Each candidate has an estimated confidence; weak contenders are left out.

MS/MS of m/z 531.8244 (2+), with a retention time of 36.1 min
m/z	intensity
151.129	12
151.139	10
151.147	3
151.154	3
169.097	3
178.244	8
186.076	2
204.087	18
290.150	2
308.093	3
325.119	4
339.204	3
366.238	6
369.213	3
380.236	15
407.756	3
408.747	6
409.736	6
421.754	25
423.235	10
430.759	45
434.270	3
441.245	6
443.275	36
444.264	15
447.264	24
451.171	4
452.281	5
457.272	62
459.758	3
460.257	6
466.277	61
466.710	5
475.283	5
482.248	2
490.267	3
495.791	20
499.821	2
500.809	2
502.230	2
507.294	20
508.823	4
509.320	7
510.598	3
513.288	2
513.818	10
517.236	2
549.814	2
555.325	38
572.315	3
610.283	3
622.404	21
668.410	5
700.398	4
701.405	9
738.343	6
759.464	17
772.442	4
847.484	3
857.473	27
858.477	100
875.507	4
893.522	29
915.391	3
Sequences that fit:
1) APRIALHTAL [secure]
Modified residues: none | Calculated monoisotopic mass: 1061.6346 Da | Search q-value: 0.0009 | Source protein: Origin recognition complex subunit 3 (ORC3, Q9UBD5) | Residues: 594-603 | Species: Homo sapiens
Marked peaks: 169.097 (b2); 380.236 (b7 2+); 421.754 (b8-H2O 2+); 423.235 (y4-H2O); 430.759 (b8 2+); 441.245 (y4); 457.272 (b9-H2O 2+); 466.277 (b9 2+); 509.320 (b5); 622.404 (b6); 759.464 (b7)

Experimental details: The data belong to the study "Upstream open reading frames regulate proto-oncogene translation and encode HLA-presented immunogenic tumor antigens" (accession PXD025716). Sample from Homo sapiens. Experimental condition: material: CD34-enriched hematopoietic progenitor cells from mobilized blood; clinical group: benign (no hematological malignancy); extract: HLA class I peptides (W6/32 immunoaffinity); method: nano-LC-MS/MS, Orbitrap Fusion Lumos, CID, positive. No digest: the peptides were measured without adding a protease. Fragmented by CID.